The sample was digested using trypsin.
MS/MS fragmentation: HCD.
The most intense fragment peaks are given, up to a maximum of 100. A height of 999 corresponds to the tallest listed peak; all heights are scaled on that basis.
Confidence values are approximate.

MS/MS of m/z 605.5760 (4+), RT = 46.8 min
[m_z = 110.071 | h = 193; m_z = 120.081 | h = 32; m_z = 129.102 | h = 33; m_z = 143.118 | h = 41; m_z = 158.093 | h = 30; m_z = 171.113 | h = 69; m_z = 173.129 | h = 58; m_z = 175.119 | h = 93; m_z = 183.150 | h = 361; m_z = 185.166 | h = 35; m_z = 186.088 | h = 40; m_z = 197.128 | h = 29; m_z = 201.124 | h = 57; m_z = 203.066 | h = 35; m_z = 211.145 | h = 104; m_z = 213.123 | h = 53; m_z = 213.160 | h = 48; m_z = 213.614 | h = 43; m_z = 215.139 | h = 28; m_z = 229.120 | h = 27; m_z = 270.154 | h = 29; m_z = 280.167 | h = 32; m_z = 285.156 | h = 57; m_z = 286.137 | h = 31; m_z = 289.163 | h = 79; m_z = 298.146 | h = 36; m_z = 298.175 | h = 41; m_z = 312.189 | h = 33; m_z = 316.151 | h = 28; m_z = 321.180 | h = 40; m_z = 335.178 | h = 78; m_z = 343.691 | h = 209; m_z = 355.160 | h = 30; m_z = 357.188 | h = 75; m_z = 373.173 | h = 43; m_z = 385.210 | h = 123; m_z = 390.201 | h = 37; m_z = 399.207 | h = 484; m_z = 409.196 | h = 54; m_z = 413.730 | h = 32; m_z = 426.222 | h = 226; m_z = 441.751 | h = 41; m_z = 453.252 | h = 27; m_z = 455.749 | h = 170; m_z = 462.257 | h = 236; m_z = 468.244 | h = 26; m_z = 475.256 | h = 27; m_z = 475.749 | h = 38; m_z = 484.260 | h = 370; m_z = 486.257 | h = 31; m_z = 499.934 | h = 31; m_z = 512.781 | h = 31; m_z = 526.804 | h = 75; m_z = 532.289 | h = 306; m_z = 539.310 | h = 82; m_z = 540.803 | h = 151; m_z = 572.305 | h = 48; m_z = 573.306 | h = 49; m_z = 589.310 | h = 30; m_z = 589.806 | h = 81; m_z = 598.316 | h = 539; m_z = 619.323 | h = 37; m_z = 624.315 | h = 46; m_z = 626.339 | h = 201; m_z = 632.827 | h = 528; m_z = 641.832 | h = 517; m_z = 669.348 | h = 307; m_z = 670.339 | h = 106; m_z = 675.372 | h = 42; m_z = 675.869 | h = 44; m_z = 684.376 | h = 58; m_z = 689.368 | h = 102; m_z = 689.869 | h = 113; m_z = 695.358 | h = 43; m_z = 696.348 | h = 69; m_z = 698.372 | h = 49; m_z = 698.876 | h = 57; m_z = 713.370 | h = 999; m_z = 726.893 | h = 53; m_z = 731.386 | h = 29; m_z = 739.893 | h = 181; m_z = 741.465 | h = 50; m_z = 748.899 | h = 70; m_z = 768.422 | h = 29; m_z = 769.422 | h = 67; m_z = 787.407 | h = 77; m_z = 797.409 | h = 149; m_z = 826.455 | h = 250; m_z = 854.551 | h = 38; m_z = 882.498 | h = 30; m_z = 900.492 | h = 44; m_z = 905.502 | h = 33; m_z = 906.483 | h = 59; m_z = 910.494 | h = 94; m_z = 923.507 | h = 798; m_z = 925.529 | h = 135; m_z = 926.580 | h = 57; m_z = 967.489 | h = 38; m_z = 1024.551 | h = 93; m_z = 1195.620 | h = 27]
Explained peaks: 713.370: y6, 923.507: y8, 598.316: b10^2+, 632.827: b11-18^2+, 641.832: b11^2+, 399.207: b6^2+, 484.260: b8^2+, 183.150: internal-PI-28, 669.348: b5, 532.289: b4, 826.455: y7, 462.257: y8^2+, 426.222: y3, 626.339: y5, 110.071: H immonium, 739.893: b13-18^2+, 455.749: b7^2+, 540.803: b9^2+, 797.409: b6, 385.210: internal-PISS, 689.869: b12-18^2+ M+1, 211.145: internal-PI, 689.368: b12-18^2+, 910.494: b7, 175.119: y1, 1024.551: y9, 539.310: y4, 589.806: b10-17^2+, 289.163: y2, 335.178: b5^2+, 357.188: y6^2+, 748.899: b13^2+, 696.348: y6-17, 171.113: internal-LG, 906.483: y8-17, 173.129: internal-SL-28, 201.124: internal-SL, 698.876: b12^2+ M+1, 409.196: y3-17, 726.893: y13^2+, 698.372: b12^2+, 373.173: internal-GLDS, 213.614: y3^2+, 695.358: y6-18, 298.175: internal-PIS, 143.118: internal-LG-28, 475.749: b8-17^2+, 390.201: b6-18^2+, 203.066: internal-DS, 905.502: y8-18, 413.730: y7^2+, 120.081: F immonium, 280.167: internal-PIS-18, 512.781: y9^2+, 158.093: y1-17, 882.498: a7, 589.310: b10-18^2+, 270.154: y4^2+, 197.128: internal-LT-18, 316.151: internal-LDS, 215.139: internal-LT, 229.120: internal-LD, 1195.620: b10, 453.252: y8-18^2+, 475.256: b8-18^2+
Candidate sequences:
- RLFDHQLGLDSLTPISSIHNR	firm, 99%
Elemental formula: C106H171N33O32
Matched intensity: 84%
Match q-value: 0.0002
Measured neutral mass: 2418.275 Da
Order taken from the database: R1-D4